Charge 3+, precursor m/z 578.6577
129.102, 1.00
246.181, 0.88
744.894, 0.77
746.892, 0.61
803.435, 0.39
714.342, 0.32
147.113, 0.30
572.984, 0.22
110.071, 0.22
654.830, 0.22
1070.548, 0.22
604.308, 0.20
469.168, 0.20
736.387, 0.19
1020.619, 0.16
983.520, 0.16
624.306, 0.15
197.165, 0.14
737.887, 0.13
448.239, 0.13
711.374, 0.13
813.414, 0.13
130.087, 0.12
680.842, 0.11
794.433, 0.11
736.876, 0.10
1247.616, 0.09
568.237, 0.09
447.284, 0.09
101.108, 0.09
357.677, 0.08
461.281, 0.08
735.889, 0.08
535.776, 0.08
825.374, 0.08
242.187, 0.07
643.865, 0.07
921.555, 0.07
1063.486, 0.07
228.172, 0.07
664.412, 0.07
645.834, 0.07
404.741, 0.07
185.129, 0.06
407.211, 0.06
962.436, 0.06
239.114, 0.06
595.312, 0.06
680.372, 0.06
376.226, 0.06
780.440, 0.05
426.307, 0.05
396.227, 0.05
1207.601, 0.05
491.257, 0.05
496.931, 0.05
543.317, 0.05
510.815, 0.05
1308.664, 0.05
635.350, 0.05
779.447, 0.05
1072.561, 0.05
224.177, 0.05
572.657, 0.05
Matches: {"KLALTHSGLVHESDVK": "99%"}
PTMs: none
Molecular formula: C76H128N22O24
Bond coverage: 13 of 15
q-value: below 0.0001
Protein match: Large ribosomal subunit protein bL35 (rpmI, F0RHF6)
Location: 38-53
Taxon: Cellulophaga lytica
Peaks accounted for: 147.113 [y_1+ +K], 246.181 [y_2+ +V], 448.239 [y_4+ +SD], 714.342 [y_6+ +HE], 357.677 [y_6++], 813.414 [y_7+ +V], 407.211 [y_7++], 983.520 [y_9+ +GL], 1070.548 [y_10+ +S], 535.776 [y_10++], 1207.601 [y_11+ +H], 604.308 [y_11++], 1308.664 [y_12+ +T], 654.830 [y_12++], 711.374 [y_13++ +L], 746.892 [y_14++ +A], 803.435 [y_15++ +L], 242.187 [b_2+ +KL], 426.307 [b_4+ +AL], 664.412 [b_6+ +TH], 376.226 [b_7++ +S], 404.741 [b_8++ +G], 921.555 [b_9+ +L], 461.281 [b_9++], 1020.619 [b_10+ +V], 510.815 [b_10++], 643.865 [b_12++ +HE], 744.894 [b_14++ +SD], 794.433 [b_15++ +V], 129.102 [y_1-H2O+], 130.087 [y_1-NH3+], 228.172 [y_2-H2O+], 645.834 [y_12-H2O++], 737.887 [y_14-H2O++], 224.177 [b_2-H2O+], 396.227 [b_8-NH3++], 635.350 [b_12-NH3++], 735.889 [b_14-H2O++], 736.387 [b_14-NH3++], 101.108 [a_1+], 572.657 [prec-H2O+++], 572.984 [prec-NH3+++], 185.129 [internal LA], 239.114 [internal TH], 469.168 [internal HESD], 110.071 [imm H]

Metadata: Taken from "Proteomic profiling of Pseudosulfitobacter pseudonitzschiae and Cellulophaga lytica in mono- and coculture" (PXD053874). The study's record names Cellulophaga lytica and Pseudosulfitobacter pseudonitzschiae. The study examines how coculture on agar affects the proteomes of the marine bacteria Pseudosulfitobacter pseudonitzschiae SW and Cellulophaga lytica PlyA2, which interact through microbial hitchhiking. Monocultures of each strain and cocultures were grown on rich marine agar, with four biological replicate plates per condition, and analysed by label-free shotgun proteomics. Sample details: material: cells from agar colonies; medium: RMAR agar (1.2% agar). Enzymatic digestion was performed using trypsin. For these measurements the instrument was Orbitrap Exploris 480 and fragmentation was done by HCD.